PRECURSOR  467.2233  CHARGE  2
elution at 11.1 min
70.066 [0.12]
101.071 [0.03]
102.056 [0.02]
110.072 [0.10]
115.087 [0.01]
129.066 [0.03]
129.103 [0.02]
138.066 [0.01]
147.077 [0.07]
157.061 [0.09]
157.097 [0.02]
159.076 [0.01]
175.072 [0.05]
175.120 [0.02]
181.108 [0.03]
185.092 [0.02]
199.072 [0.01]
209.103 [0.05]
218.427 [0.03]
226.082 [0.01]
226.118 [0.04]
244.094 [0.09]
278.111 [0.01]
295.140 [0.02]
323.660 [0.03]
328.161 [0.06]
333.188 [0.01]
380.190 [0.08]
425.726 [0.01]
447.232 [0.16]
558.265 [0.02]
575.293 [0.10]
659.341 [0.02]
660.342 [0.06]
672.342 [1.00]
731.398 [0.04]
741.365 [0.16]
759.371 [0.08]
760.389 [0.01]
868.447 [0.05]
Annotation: {"70.066": "P immonium", "101.071": "Q immonium", "147.077": "a2", "157.061": "b2-H2O", "157.097": "internal-SP-CO", "159.076": "internal-TG", "175.072": "b2", "175.120": "y1", "185.092": "internal-SP", "226.118": "internal-PQ", "244.094": "b3-H2O", "328.161": "y6-NH3^2", "333.188": "y3", "380.190": "y7^2", "447.232": "y4", "558.265": "y5-NH3", "575.293": "y5", "672.342": "y6", "741.365": "y7-H2O", "759.371": "y7"}
What it could be:
1. SSSPQNTGR - secure, 99%
Elemental formula: C35H60N14O16; Precursor error: +0.9 ppm; Explained intensity: 79%; Bond coverage: 6 of 8; Protein: Ataxin-1 (ATXN1, P54253); Position in protein: 251-259; Organism: Homo sapiens; Neutral mass: 932.432 Da; Stretches of unproven order: T7-G8

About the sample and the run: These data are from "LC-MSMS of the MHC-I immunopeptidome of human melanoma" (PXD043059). Source species: Homo sapiens. Conditions of this sample: extract: MHC class I immunoprecipitated peptides. The analysis was done without digesting the sample with a protease. The mass spectrometer used for acquisition was orbitrap.